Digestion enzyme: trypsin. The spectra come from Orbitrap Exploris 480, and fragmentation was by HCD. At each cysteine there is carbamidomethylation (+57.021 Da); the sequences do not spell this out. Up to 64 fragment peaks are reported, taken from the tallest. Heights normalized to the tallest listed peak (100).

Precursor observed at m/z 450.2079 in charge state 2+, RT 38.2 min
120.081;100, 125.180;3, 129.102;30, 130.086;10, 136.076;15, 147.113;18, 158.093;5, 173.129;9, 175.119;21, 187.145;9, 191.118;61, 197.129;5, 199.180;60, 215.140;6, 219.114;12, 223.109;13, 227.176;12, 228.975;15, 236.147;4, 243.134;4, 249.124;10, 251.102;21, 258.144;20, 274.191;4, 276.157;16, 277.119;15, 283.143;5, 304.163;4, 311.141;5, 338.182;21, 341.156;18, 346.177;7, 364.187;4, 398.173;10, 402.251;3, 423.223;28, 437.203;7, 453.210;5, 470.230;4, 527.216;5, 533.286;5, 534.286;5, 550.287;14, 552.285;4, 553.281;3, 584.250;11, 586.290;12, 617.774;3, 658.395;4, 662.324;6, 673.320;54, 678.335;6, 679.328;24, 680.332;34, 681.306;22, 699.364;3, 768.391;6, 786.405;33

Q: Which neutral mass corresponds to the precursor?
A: Subtract 1.00728 from the m/z and multiply the result by 2: 898.401 Da.

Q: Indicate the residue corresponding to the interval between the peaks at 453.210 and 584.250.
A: The step is 131.040; methionine (M) has residue mass 131.040 and matches it.

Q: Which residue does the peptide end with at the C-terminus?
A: Arginine, written R.

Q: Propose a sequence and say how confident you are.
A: {"AFPMDYR": 0.98}

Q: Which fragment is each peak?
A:
| m/z | ion |
|---|---|
| 120.081 | immonium F |
| 136.076 | immonium Y |
| 158.093 | y1-NH3 |
| 175.119 | y1 |
| 191.118 | a2 |
| 219.114 | b2 |
| 338.182 | y2 |
| 341.156 | y5²⁺ |
| 453.210 | y3 |
| 584.250 | y4 |
| 681.306 | y5 |

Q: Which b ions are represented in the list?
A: b2.

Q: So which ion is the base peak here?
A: Ion immonium F is the peak at m/z 120.081: the immonium ion of phenylalanine.

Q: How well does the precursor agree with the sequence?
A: Error in ppm: +0.6 (calculated m/z 450.2076).